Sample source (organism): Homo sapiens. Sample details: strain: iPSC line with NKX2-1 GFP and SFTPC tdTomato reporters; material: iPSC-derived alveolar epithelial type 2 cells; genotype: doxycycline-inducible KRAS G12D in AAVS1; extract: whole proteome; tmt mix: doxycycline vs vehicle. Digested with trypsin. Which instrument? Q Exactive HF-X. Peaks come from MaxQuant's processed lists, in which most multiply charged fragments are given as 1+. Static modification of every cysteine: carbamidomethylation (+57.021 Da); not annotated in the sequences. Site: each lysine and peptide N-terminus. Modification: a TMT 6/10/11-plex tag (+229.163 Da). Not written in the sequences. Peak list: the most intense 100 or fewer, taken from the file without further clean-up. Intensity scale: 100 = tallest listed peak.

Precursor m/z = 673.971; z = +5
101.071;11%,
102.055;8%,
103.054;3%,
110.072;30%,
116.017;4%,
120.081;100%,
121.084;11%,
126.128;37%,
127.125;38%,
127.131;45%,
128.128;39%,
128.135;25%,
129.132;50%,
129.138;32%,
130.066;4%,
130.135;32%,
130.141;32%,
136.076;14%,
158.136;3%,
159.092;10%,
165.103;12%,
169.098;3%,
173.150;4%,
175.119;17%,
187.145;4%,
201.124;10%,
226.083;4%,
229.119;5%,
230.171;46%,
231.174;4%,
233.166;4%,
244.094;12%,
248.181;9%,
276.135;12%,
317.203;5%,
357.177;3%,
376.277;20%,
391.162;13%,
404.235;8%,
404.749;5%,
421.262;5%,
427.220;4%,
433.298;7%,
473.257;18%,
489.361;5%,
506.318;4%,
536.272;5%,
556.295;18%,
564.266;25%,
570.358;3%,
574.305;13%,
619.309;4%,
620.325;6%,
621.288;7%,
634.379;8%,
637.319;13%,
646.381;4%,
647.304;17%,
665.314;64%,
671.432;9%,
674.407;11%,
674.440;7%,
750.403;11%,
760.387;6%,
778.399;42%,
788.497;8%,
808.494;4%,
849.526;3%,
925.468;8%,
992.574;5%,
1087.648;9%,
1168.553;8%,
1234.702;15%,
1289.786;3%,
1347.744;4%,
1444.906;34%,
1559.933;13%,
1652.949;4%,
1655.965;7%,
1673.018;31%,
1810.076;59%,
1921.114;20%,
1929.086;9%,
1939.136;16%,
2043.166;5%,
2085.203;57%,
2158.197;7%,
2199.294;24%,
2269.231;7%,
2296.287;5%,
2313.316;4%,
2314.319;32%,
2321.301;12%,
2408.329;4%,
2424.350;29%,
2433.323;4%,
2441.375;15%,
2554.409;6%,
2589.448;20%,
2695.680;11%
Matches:
1. SSCTLFQDIFQHLDKAVEQKQR (99%)
Intensity explained: 72% | Bonds covered: 16 of 21 | Measured neutral mass: 3364.819 Da
Interpreted peaks: [(101.071, "imm Q"), (102.055, "imm E"), (110.072, "imm H"), (120.081, "imm F"), (121.084, "imm F 13C"), (126.128, "tag reporter"), (127.125, "tag reporter"), (127.131, "tag reporter"), (128.128, "tag reporter"), (128.135, "tag reporter"), (129.132, "tag reporter"), (129.138, "tag reporter"), (130.135, "tag reporter"), (130.141, "tag reporter"), (175.119, "y1"), (201.124, "int(DI-CO)"), (229.119, "int(DI)"), (230.171, "whole tag"), (231.174, "whole tag 13C"), (244.094, "int(QD)"), (276.135, "int(FQ)"), (317.203, "b1"), (357.177, "int(QDI)"), (391.162, "int(FQD)"), (404.235, "b2"), (536.272, "a3"), (564.266, "b3"), (637.319, "a4"), (647.304, "b4-H2O"), (665.314, "b4"), (750.403, "a5"), (760.387, "b5-H2O"), (778.399, "b5"), (788.497, "y4"), (925.468, "b6"), (1087.648, "y7"), (1168.553, "b8"), (1444.906, "y8"), (1559.933, "y9"), (1673.018, "y10"), (1810.076, "y11"), (1921.114, "y12-NH3"), (2085.203, "y13"), (2296.287, "y15-NH3"), (2313.316, "y15"), (2424.350, "y16-NH3"), (2441.375, "y16")]